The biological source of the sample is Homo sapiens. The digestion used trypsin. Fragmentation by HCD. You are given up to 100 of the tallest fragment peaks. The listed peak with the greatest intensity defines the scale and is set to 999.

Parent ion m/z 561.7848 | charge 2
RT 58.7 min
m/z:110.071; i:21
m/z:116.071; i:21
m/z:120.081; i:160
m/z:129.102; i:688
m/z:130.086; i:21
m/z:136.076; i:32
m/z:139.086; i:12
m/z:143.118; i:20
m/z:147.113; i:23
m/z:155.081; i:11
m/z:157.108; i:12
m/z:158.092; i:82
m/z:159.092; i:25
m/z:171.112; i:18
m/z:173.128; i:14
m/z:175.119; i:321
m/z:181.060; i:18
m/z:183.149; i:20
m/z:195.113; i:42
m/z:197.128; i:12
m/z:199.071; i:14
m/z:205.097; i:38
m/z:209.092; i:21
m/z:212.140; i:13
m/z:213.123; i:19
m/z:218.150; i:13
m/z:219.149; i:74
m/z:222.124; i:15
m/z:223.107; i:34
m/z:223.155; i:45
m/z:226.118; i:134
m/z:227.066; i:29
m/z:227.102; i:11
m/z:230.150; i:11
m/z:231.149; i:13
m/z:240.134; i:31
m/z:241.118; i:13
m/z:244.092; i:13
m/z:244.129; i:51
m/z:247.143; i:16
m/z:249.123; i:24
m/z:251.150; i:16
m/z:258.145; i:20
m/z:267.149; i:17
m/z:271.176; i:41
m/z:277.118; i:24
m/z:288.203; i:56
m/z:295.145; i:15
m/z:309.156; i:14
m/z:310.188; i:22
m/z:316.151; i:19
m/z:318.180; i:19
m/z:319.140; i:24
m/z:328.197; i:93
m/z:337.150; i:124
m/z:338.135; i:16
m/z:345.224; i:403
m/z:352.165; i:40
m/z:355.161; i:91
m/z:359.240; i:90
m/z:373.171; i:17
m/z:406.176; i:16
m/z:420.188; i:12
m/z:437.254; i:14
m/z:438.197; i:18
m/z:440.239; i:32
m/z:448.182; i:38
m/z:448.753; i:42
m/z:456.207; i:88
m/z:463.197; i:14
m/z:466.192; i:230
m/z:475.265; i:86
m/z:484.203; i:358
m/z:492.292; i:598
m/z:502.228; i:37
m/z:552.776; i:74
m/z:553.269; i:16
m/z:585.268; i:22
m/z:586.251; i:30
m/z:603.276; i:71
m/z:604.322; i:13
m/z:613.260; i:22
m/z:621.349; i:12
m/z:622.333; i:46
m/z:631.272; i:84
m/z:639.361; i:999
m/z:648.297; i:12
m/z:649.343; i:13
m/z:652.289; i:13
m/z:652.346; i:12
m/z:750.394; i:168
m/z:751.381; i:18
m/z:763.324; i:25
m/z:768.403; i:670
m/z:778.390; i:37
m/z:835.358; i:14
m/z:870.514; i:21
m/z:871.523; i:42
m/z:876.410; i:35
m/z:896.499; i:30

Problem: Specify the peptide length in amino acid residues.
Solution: 9 amino acid residues.

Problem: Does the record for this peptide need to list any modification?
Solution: Yes. Mods: cyclisation to pyroglutamate on the N-terminus.

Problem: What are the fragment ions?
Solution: immonium F at 120.081; int(GL-CO) at 143.118; y1-H2O at 157.108; y1-NH3 at 158.092; int(GL) at 171.112; y1 at 175.119; a2 at 199.071; int(FG) at 205.097; b2 at 227.066; int(KE-CO) at 230.150; int(KE-H2O) at 240.134; int(DK) at 244.129; int(EF-CO) at 249.123; int(KE) at 258.145; int(FF-CO) at 267.149; y2-NH3 at 271.176; int(EF) at 277.118; y2 at 288.203; int(FF) at 295.145; int(FGL) at 318.180; y3-NH3 at 328.197; b3-H2O at 337.150; b3-NH3 at 338.135; y3 at 345.224; int(FFG) at 352.165; b3 at 355.161; int(DKE) at 373.171; y7-NH3++ at 440.239; y7++ at 448.753; a4 at 456.207; b4-H2O at 466.192; y4-NH3 at 475.265; b4 at 484.203; y4 at 492.292; precursor-H2O++ at 552.776; precursor-NH3++ at 553.269; a5 at 603.276; b5-H2O at 613.260; y5-NH3 at 622.333; b5 at 631.272; y5 at 639.361; y6-H2O at 750.394; y6-NH3 at 751.381; y6 at 768.403; b7 at 835.358; y7 at 896.499

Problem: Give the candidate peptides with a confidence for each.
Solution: {"(pyro)-QDKEFFGLR": "99%"}

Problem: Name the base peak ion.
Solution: m/z 639.361 is labelled y5, which refers to the last 5 residues (FFGLR), charge 1+.